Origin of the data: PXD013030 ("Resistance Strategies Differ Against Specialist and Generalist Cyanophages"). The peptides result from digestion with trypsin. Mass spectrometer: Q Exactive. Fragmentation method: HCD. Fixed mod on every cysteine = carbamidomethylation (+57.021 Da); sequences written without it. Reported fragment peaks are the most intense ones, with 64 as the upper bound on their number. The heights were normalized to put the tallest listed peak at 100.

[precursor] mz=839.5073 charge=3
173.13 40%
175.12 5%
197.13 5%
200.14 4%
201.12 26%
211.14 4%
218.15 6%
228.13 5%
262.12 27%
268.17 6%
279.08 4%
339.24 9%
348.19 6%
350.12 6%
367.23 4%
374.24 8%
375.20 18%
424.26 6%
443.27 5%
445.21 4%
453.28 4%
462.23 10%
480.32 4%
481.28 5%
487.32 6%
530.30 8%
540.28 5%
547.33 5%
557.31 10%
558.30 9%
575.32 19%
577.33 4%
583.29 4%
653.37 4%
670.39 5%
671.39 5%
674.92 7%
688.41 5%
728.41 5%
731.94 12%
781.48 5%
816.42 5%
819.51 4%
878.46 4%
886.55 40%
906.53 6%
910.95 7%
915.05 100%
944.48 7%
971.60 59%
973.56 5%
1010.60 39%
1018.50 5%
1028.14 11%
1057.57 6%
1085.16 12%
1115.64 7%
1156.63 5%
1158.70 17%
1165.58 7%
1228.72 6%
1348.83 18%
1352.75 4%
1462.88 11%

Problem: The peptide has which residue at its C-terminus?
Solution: Lysine (K)

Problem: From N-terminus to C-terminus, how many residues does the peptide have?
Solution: Residue count: 24.

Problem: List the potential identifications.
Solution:
- TVFNLLGPLVNPLKPQAQVLGVAK, confident, 99%

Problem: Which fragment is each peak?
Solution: 915.05 (y18++), 971.60 (y19++), 173.13 (a2), 886.55 (y17++), 1010.60 (y10), 262.12 (int(FN)), 201.12 (b2), 575.32 (b5), 375.20 (int(FNL)), 1348.83 (y13), 1158.70 (y22++), 1085.16 (y21++), 731.94 (y14++), 1028.14 (y20++), 1462.88 (y14), 557.31 (b5-H2O), 462.23 (b4), 339.24 (int(PLK)), 558.30 (b5-NH3), 374.24 (y4), 674.92 (y13++), 218.15 (y2), 348.19 (b3), 487.32 (y5), 424.26 (int(PLVN)), 268.17 (int(LGP)), 781.48 (y15++), 670.39 (b6-H2O), 547.33 (a5), 688.41 (b6), 228.13 (int(NL)), 200.14 (y2-H2O), 211.14 (int(PL)), 367.23 (int(GPLV)), 445.21 (b4-NH3), 453.28 (int(NPLK))
Apparently also in the isolation window: RLPNFFENFPVVLQDEQGIVR [z=3] - 175.12 (y1), 816.42 (y7), 944.48 (y8), 1057.57 (y9), 1156.63 (y10), 1165.58 (b9), 1352.75 (y12)